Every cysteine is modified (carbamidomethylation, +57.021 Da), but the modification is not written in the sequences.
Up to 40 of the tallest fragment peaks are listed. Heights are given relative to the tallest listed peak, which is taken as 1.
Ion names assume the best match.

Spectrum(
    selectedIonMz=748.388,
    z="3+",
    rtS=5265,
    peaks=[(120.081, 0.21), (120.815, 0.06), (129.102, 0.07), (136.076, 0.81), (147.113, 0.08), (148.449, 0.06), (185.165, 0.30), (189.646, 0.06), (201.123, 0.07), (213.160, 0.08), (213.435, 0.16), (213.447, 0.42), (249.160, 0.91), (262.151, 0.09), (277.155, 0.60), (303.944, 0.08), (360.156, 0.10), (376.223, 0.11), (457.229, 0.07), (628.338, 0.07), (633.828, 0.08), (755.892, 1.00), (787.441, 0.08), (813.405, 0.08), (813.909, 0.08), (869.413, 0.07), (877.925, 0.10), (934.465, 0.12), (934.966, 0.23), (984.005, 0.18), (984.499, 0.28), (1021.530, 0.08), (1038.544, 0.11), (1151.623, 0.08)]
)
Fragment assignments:
262.151  y2 +SR
787.441  y8
1038.544  y10 +NH
1151.623  y11 +L
633.828  y12^2 +D
755.892  y14^2 +PF
813.405  y15^2 +D
877.925  y16^2 +E
934.465  y17^2 +I
984.005  y18^2 +V
277.155  b2 +YI
376.223  b3 +V
934.966  b17^2
869.413  y16-17^2
249.160  a2
185.165  internal IV-28
201.123  internal LS
213.160  internal IV
360.156  internal DPF
457.229  internal VIED
120.081  imm F
136.076  imm Y
813.909  y15^2 13C
984.499  y18^2 13C
Hits:
  YIVIEDPFDLNHNLGAGLSR (99%)
Mods: none; Elemental formula: C101H155N27O31; Theoretical neutral mass: 2242.1382 Da; From protein: Terminal uridylyltransferase 7 (Tut7, Q5BLK4); Organism: Mus musculus; Observed mass: 2242.142 Da; Order not fixed by the main ion series: Y1-I2, P7-F8, N11-H12, N13-G17, S19-R20

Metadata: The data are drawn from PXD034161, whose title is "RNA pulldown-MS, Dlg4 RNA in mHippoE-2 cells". The sample was obtained from Mus musculus. Sample details: strain: mHippoE-2; material: hippocampal cell line lysate; extract: RNA pulldown, streptavidin-agarose, biotin elution. The protease here was trypsin. Run on Q Exactive HF.